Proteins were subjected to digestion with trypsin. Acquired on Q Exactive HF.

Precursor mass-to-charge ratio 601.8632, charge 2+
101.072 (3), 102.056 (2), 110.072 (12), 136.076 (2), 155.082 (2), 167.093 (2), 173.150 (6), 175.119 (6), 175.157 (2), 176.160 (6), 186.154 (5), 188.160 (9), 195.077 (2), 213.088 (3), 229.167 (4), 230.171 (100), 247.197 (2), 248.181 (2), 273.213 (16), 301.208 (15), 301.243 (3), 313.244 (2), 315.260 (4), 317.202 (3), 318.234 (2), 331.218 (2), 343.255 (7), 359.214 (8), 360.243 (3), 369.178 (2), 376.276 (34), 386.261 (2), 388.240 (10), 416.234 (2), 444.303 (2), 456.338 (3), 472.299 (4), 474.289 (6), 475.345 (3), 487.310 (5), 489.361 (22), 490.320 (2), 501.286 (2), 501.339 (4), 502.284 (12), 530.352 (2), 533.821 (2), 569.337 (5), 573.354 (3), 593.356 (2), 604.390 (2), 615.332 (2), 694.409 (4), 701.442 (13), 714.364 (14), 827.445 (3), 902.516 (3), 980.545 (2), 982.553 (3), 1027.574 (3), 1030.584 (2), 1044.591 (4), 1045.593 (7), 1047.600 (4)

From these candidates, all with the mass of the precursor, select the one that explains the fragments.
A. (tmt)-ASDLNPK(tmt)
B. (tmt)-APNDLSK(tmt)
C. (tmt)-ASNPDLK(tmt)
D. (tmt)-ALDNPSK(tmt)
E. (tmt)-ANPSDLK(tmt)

(tmt)-ASNPDLK(tmt) (C).

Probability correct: 99%
Interpreted peaks:
m/z 376.276: y1
m/z 489.361: y2
m/z 604.390: y3
m/z 701.442: y4
m/z 902.516: y6
m/z 301.208: b1
m/z 388.240: b2
m/z 502.284: b3
m/z 714.364: b5
m/z 827.445: b6
m/z 273.213: a1
m/z 360.243: a2
m/z 474.289: a3
m/z 230.171: whole tag